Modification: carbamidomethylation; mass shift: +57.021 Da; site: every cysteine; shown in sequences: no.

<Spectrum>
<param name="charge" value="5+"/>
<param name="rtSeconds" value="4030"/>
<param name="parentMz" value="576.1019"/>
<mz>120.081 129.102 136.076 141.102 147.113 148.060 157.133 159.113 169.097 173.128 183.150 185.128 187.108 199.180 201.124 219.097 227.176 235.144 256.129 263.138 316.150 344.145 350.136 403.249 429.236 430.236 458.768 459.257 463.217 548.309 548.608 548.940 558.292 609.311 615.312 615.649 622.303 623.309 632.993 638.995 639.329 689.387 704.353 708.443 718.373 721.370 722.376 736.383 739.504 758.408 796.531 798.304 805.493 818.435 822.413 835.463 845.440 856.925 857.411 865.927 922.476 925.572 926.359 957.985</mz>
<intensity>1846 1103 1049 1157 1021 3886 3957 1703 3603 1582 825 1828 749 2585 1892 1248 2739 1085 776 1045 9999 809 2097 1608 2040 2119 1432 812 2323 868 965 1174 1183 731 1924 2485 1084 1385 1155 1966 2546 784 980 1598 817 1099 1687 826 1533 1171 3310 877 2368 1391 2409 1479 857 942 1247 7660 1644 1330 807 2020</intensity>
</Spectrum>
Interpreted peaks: 865.927 y16++, 639.329 y18+++ isotope, 615.649 y17+++ isotope, 822.413 y15++, 805.493 y7+, 463.217 b4+, 350.136 SFD internal, 429.236 DLLS internal, 957.985 y18++, 638.995 y18+++, 615.312 y17+++, 201.124 b2+, 120.081 F immonium, 922.476 y17++, 403.249 y7++, 708.443 y6+, 173.128 a2+, 458.768 y8-NH3++, 857.411 y16-NH3++, 558.292 b5-H2O+, 548.940 y15+++ isotope, 758.408 b7-H2O+, 129.102 y1-H2O+, 147.113 y1+, 548.608 y15+++, 856.925 y16-H2O++, 845.440 b8-H2O+, 689.387 b6+, 609.311 y11-NH3++
Leading candidate: ISFDLLSSVALSGTNHEGDQPPHLTLK
Confidence: 0.90
Molecular formula: C127H202N34O42; Monoisotopic mass: 2875.4716 Da; Error: +0.5 ppm; Intensity explained: 46%; Bonds covered: 10 of 26; Precursor neutral mass: 2875.473 Da

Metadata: The analysed material came from Scophthalmus maximus. The proteins were cleaved with trypsin. MS/MS on Q Exactive HF, fragmentation by HCD.